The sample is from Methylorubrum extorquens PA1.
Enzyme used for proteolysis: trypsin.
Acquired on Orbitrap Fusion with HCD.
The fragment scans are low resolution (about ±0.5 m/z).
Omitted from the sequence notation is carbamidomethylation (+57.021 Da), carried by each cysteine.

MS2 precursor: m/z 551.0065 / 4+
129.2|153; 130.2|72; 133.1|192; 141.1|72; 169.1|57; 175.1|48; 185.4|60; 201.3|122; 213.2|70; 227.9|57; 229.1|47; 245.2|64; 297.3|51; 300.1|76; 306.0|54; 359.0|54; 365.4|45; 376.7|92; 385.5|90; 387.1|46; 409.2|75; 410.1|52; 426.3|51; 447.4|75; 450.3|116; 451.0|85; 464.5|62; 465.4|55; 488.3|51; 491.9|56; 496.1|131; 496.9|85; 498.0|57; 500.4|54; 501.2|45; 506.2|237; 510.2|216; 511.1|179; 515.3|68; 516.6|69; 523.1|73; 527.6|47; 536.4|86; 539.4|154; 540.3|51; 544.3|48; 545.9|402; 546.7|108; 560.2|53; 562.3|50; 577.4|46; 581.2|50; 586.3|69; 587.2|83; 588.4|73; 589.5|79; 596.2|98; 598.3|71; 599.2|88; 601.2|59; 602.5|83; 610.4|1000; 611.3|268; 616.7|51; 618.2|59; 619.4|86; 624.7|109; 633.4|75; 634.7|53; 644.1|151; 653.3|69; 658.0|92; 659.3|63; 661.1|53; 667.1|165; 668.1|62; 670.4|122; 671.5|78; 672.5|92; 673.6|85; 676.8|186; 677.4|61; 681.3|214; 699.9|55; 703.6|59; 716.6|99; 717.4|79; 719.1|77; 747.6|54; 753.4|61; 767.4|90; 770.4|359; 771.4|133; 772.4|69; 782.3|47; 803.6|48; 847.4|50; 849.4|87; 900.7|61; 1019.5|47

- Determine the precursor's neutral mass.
  M = (m/z − 1.00728) × 4 = 2199.997 Da.

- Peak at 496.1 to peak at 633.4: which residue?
  The peaks are 137.3 apart, matching histidine (H) with residue mass 137.1.

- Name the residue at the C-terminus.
  That is arginine (R).

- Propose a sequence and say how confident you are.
  1. ATDAHHTDGLAELVCSNSFR (confidence 99%)

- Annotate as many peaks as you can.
  m/z 610.4: y5
m/z 545.9: b11++
m/z 770.4: y6
m/z 611.3: y5 iso1
m/z 510.2: b10++
m/z 667.1: b13++
m/z 771.4: y6 iso1
m/z 496.1: b5
m/z 716.6: b14++
m/z 658.0: b13-H2O++
m/z 849.4: b8
m/z 633.4: b6
m/z 409.2: y3
m/z 175.1: y1
m/z 1019.5: b10

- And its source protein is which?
  Methylenetetrahydrofolate--tRNA-(uracil-5-)-methyltransferase TrmFO (trmFO, A9VXT4), residues 38 to 57.

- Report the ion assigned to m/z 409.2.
  The peak at m/z 409.2 comes from y3, that is, the last 3 residues (SFR), charge 1+.

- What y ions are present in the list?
  y1, y3, y5 and y6.